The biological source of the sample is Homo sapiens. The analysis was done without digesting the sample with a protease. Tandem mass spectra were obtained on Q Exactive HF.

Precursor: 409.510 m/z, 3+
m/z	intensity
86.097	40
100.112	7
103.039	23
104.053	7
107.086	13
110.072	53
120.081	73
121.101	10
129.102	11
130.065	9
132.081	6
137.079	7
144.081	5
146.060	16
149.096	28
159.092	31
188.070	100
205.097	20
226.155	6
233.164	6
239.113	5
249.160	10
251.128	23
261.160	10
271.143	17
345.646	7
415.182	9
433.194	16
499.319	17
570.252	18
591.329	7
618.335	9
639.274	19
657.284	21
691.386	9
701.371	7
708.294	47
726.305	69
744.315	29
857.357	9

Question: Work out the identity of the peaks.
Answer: 104.053 = imm. M, 110.072 = imm. H, 120.081 = imm. F, 159.092 = imm. W, 205.097 = y1, 239.113 = b2, 415.182 = b4-H2O, 433.194 = b4, 570.252 = b5, 639.274 = b6-H2O, 657.284 = b6, 726.305 = b7-H2O, 744.315 = b7

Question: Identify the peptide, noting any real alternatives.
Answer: HTGHHSSMFW
Assignment confidence: high
Lower-ranked matches: nothing close